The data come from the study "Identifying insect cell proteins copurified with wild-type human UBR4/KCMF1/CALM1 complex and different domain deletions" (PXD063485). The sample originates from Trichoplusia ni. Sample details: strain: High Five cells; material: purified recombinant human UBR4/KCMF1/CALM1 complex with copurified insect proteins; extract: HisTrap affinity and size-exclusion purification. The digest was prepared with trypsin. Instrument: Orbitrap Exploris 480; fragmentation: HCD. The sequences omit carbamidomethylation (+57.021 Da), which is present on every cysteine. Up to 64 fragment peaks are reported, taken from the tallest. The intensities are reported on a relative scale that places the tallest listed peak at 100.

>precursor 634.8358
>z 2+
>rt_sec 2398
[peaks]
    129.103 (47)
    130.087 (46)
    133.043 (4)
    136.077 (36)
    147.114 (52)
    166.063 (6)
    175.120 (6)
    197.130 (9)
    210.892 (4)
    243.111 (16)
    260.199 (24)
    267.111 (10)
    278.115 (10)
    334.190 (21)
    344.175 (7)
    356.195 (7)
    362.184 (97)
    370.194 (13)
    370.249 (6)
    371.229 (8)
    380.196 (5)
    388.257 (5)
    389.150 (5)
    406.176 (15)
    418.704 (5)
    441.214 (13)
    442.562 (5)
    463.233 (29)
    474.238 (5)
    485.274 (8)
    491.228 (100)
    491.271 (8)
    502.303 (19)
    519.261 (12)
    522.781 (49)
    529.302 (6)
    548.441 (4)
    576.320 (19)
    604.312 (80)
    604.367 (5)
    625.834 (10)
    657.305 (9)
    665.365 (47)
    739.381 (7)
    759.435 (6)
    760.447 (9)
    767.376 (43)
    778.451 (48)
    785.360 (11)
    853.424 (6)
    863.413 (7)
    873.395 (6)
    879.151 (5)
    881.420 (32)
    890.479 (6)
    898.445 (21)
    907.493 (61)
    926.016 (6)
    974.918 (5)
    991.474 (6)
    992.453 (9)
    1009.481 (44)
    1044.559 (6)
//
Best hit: [Gln->pyro-Glu]-QIHEIYNQIK
Match probability: 99%
Modified residues: cyclisation to pyroglutamate on the N-terminus | Elemental formula: C58H89N15O17 | Theoretical neutral mass: 1267.6561 Da | Share of listed intensity explained: 87% | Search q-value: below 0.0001 | Source protein: Succinate dehydrogenase [ubiquinone] flavoprotein subunit, mitochondrial (LOC113493067, A0A7E5VEH7) | Organism: Trichoplusia ni
Annotation: 147.114 y1, 260.199 y2, 388.257 y3, 502.303 y4, 665.365 y5, 778.451 y6, 907.493 y7, 1044.559 y8, 522.781 y8^2, 362.184 b3, 491.228 b4, 604.312 b5, 767.376 b6, 881.420 b7, 441.214 b7^2, 1009.481 b8, 129.103 y1-18, 130.087 y1-17, 370.249 y3-18, 371.229 y3-17, 485.274 y4-17, 344.175 b3-18, 863.413 b7-18, 991.474 b8-18, 992.453 b8-17, 197.130 a2, 334.190 a3, 463.233 a4, 576.320 a5, 739.381 a6, 853.424 a7, 625.834 p-18^2, 243.111 internal NQ, 267.111 internal HE, 278.115 internal YN, 356.195 internal NQI, 380.196 internal IHE, 406.176 internal YNQ, 519.261 internal IYNQ, 136.077 imm. Y